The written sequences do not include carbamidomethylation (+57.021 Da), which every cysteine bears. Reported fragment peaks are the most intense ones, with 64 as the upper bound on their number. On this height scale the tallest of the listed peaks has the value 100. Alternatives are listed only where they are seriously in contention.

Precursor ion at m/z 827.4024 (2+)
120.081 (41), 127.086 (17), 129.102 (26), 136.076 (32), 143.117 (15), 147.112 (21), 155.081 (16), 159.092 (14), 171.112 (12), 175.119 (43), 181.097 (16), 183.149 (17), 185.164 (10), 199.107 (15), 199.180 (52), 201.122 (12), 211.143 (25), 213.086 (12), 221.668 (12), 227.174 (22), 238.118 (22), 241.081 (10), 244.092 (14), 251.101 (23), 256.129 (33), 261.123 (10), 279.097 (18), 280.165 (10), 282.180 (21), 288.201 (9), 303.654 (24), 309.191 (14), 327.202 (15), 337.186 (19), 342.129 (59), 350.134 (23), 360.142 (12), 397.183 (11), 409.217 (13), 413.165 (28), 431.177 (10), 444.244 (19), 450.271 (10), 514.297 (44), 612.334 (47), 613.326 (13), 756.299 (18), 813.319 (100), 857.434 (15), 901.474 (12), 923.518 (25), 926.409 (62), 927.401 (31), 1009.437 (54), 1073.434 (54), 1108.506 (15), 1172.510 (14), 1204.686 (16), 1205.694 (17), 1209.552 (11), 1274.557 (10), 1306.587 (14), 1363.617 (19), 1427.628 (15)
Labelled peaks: no ion series assigned
Peptide call: unidentified

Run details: Organisms in this study: Caenorhabditis elegans and Homo sapiens. Worm lysates were used for GFP-Trap or UV-crosslinked biotinylated-probe mRNA pull-down. Bound proteins were digested on-bead with the iST kit (trypsin) and measured label-free on a Q Exactive HF. Proteolytic enzyme: trypsin. Note that the data were acquired on Q Exactive HF with HCD fragmentation.